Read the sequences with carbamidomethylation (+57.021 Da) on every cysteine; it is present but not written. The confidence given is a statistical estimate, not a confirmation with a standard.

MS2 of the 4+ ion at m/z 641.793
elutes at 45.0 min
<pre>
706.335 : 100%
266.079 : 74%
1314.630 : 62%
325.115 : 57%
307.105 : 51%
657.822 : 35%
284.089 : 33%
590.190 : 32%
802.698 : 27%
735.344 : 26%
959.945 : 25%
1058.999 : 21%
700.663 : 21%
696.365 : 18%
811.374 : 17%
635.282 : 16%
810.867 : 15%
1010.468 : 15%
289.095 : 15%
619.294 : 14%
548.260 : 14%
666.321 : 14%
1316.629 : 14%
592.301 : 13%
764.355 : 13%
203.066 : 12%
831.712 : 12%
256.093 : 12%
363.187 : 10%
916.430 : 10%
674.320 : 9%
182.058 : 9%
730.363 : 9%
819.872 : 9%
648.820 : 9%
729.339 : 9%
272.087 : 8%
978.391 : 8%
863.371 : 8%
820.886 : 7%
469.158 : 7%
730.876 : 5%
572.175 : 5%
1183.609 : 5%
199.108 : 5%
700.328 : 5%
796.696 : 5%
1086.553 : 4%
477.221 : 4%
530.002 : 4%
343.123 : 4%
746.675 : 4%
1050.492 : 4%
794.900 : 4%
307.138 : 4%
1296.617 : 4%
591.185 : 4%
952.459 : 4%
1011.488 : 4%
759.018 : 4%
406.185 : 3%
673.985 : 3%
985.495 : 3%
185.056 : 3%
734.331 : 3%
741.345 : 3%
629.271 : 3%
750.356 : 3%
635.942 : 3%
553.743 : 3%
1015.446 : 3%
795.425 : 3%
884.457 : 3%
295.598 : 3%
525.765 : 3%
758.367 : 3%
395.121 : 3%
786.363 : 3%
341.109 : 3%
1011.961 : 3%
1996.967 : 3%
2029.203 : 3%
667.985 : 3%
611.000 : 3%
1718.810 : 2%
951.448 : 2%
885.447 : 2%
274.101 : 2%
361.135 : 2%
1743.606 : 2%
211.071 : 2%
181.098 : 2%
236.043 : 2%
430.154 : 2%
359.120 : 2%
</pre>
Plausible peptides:
1. ASDSSPTSNEEKPKKDEDAAAACR (99%)
Calculated monoisotopic mass: 2563.1456 Da
Matched intensity: 36%
Backbone bonds with an ion: 18 of 23
Organism: Nematostella vectensis
Neutral mass: 2563.143 Da
Matched peaks:
406.185 → y3+ +ACR
477.221 → y4+ +A
548.260 → y5+ +A
619.294 → y6+ +A
734.331 → y7+ +D
863.371 → y8+ +E
978.391 → y9+ +D
553.743 → y10++ +K
666.321 → y12++ +PK
730.363 → y13++ +K
916.430 → y16++ +NEE
959.945 → y17++ +S
1010.468 → y18++ +T
673.985 → y18+++
1058.999 → y19++ +P
706.335 → y19+++
735.344 → y20+++ +S
764.355 → y21+++ +S
802.698 → y22+++ +D
831.712 → y23+++ +S
274.101 → b3+ +ASD
361.135 → b4+ +S
1050.492 → y19-NH3++
256.093 → b3-H2O+
343.123 → b4-H2O+
430.154 → b5-H2O+
181.098 → internal PT-H2O
185.056 → internal SD-H2O
199.108 → internal PT
203.066 → internal SD

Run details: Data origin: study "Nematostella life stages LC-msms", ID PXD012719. Source organism: Nematostella vectensis. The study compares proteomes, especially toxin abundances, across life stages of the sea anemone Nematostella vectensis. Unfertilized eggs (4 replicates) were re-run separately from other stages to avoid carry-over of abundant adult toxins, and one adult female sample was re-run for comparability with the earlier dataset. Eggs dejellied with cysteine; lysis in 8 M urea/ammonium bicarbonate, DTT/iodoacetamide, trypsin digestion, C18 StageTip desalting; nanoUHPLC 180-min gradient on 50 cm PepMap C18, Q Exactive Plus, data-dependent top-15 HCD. Cleavage enzyme: trypsin. Fragmentation technique: HCD.